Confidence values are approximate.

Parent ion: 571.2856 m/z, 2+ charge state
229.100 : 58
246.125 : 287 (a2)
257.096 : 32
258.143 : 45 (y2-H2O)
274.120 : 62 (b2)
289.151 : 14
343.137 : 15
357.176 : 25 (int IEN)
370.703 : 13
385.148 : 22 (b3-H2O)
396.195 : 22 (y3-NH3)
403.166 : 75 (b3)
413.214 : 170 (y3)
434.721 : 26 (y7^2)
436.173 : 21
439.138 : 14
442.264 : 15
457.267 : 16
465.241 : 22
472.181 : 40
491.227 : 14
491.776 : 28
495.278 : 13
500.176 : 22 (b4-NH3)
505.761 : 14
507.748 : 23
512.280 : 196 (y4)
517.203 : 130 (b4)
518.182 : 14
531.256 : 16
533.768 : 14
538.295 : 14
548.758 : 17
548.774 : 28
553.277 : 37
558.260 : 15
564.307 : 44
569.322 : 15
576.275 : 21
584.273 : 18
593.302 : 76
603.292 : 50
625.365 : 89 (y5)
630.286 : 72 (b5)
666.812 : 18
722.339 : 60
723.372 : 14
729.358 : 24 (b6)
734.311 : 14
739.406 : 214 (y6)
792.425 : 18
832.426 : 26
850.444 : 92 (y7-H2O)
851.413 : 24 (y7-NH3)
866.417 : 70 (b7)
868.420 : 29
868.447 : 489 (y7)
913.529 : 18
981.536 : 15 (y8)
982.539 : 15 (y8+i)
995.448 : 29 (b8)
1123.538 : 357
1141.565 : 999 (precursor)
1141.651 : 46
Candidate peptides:
  C[+57.0215]IENIVHEK 99%
Modified residues: carbamidomethylation on C1
Molecular formula: C48H80N14O16S
Matched intensity: 71%
Backbone bonds with an ion: 8 of 8
Source protein: Transcriptional regulatory protein SIN3 (SIN3, P22579)
Residues: 732-740
Residues whose order the peaks leave open: none

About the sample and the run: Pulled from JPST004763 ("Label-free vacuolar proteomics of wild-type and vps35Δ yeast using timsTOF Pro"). Sampled organism(s): Saccharomyces cerevisiae. Conditions of this sample: strain: BY4741; material: isolated vacuoles; genotype: vps35 deletion; time: stationary phase. The peptides come from proteins digested with trypsin. MS instrument: timsTOF Pro.